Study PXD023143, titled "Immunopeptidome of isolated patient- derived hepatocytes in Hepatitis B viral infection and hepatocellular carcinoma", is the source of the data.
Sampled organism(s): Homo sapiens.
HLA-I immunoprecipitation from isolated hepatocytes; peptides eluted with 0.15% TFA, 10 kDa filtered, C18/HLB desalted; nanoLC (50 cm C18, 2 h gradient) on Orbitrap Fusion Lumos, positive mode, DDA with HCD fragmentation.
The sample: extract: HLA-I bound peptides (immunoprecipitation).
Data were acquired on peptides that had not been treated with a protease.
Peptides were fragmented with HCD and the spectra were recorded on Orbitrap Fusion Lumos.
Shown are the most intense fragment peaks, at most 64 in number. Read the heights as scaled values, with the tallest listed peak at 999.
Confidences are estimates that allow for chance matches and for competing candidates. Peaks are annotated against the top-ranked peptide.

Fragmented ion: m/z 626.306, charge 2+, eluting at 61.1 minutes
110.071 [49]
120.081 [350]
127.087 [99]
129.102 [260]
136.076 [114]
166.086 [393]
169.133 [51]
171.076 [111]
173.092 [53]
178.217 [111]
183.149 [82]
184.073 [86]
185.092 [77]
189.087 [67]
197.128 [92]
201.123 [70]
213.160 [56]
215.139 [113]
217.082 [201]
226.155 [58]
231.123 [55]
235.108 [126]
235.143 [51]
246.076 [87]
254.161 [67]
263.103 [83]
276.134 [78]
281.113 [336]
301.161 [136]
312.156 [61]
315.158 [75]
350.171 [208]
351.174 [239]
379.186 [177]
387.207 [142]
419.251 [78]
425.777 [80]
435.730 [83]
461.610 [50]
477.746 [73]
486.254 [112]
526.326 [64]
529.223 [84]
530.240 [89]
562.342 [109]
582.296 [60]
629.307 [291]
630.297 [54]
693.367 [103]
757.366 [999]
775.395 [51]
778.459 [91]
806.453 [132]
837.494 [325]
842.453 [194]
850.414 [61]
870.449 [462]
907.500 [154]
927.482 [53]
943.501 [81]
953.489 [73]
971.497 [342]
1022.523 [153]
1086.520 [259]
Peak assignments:
166.086  y1
281.113  y2
254.161  b2
530.240  b4
629.307  b5
315.158  b5++
757.366  b6
379.186  b6++
870.449  b7
435.730  b7++
971.497  b8
486.254  b8++
1086.520  b9
263.103  y2-H2O
693.367  b6-CH4SO
806.453  b7-CH4SO
907.500  b8-CH4SO
953.489  b8-H2O
1022.523  b9-CH4SO
842.453  a7
943.501  a8
189.087  TD-CO internal
197.128  LT-H2O internal
215.139  LT internal
217.082  TD internal
120.081  imm(F)
Assignment: RPM(ox)EVQLTDF (prob. 99%)
Mods: oxidation on M3
Elemental formula: C54H86N14O18S
Monoisotopic mass: 1250.5965 Da
Taxon: Homo sapiens
Precursor neutral mass: 1250.597 Da
Order taken from the database: R1-P2, M3-E4